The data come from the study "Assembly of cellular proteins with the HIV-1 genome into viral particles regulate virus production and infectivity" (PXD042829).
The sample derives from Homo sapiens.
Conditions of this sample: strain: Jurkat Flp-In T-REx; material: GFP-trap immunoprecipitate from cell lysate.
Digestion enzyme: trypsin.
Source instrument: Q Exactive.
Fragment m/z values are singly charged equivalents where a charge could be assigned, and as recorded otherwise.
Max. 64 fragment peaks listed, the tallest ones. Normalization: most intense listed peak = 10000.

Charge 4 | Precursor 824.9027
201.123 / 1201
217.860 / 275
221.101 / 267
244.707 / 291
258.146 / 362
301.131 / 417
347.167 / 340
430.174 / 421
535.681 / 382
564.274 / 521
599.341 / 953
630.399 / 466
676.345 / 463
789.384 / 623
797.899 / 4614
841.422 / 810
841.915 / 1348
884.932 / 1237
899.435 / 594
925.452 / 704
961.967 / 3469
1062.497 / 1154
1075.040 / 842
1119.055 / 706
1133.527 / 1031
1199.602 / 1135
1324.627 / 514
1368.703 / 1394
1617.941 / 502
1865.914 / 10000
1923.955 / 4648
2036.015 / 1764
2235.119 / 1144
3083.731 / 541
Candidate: SLGDFIEHYAQLGPSSPEQLAAGAEEGGGPRR
Reliability: 90%
Matched intensity: 74% | Bond coverage: 14 of 31 | Protein match: Transcriptional regulator protein Pur-beta (PURB, Q96QR8) | Protein's organism: Homo sapiens | Cleavage: one end was not made by the enzyme
Peak assignments: 201.12 (b2+); 258.15 (b3+); 301.13 (internal HY); 430.17 (internal EHY); 564.27 (y12++); 599.34 (y6+); 676.35 (y14-NH3++); 789.38 (y16-NH3++); 797.90 (y16++); 841.42 (y17++); 884.93 (y18++); 899.44 (b8+); 961.97 (y20++); 1062.50 (b9+); 1133.53 (b10+); 1199.60 (y24++); 1368.70 (y14+); 1865.91 (y19+); 2036.02 (y21+); 2235.12 (y23+)